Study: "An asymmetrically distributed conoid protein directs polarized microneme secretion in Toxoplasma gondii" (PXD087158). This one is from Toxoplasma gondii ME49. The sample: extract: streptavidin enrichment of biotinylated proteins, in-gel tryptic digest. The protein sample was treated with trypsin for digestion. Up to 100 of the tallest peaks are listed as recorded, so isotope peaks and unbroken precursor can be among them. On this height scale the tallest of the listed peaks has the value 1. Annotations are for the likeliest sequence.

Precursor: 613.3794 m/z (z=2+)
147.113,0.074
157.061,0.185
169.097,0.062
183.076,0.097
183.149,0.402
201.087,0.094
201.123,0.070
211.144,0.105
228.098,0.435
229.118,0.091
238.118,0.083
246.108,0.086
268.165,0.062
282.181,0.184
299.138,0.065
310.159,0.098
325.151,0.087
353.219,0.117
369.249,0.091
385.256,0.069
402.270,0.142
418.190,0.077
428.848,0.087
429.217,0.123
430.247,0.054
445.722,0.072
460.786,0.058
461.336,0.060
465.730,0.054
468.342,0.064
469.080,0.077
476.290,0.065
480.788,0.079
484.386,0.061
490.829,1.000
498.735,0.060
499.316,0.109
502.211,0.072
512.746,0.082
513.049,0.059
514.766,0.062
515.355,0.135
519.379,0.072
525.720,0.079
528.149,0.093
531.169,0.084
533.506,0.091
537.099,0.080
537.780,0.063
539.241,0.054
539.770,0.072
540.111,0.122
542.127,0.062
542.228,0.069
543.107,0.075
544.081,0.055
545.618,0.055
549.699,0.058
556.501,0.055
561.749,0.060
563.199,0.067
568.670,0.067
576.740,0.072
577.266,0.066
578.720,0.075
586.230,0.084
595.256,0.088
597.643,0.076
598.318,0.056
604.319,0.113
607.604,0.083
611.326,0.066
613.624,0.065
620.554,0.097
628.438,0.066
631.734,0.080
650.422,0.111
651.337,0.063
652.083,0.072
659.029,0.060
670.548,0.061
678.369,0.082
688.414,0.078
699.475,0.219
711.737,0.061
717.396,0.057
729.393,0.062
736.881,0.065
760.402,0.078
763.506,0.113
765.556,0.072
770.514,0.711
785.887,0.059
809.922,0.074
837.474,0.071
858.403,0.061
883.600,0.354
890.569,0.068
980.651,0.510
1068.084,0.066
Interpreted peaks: 147.11 [y1 +K], 402.27 [y4 +AIA], 515.36 [y5 +L], 628.44 [y6 +L], 699.48 [y7 +A], 770.51 [y8 +A], 883.60 [y9 +I], 980.65 [y10 +P], 490.83 [y10++], 246.11 [b3 +SSA], 598.32 [b7], 201.12 [y2-NH3], 157.06 [b2-H2O], 228.10 [b3-H2O], 325.15 [b4-H2O], 282.18 [internal API], 353.22 [internal APIA], 369.25 [internal IAAL]
Sequence: SSAPIAALLAIAK
Assignment confidence: firm
Mods: none; Calculated monoisotopic mass: 1224.7442 Da; Precursor mass error: +0.1 ppm; Protein: Zinc finger (CCCH type) motif-containing protein (TGME49_248270, S8ERX0); Position in protein: 79-91; Neutral mass: 1224.744 Da; Stretches of unproven order: S1-A3, A10-A12